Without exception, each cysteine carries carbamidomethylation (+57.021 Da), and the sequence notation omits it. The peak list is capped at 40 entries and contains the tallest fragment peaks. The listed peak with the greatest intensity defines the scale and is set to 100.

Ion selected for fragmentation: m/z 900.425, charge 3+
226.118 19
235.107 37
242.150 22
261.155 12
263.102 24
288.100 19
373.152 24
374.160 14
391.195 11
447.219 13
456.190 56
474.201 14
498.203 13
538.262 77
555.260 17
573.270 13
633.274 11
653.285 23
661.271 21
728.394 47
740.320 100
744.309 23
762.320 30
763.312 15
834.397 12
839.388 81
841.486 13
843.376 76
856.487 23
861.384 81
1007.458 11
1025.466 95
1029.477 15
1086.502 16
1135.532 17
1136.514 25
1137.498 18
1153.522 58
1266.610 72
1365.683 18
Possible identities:
1. SWSHYTVPAGM(ox)TVIQWVSDFSER 0.99
Chemical formula: C122H175N31O37S
Calculated mass: 2698.2486 Da
Bond coverage: 15 of 22
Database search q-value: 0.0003
Neutral mass: 2698.253 Da
Fragment assignments: {"internal-PAG": 226.12, "internal-FS": 235.11, "internal-IQ": 242.15, "internal-DF": 263.10, "internal-PAGM(ox)": 373.15, "y3": 391.20, "internal-PAGM(ox)T": 474.20, "b4": 498.20, "y4": 538.26, "internal-PAGM(ox)TV": 573.27, "a5": 633.27, "y5": 653.29, "b5": 661.27, "y6": 740.32, "b6-H2O": 744.31, "b6": 762.32, "y7": 839.39, "b7-H2O": 843.38, "b7": 861.38, "y8-H2O": 1007.46, "y8": 1025.47, "b9": 1029.48, "b10": 1086.50, "y9": 1153.52, "y10": 1266.61, "y11": 1365.68}

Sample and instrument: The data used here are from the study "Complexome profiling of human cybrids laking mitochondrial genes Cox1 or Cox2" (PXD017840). The biological material was derived from Homo sapiens. Sample conditions: run type: fraction series; strain: 143B osteosarcoma-derived cybrid; genotype: lacking mitochondrial MT-CO2 (Cox2); extract: blue-native gel slice, in-gel tryptic digest; fraction: 37. Proteins were subjected to digestion with trypsin. Acquisition: HCD on Q Exactive.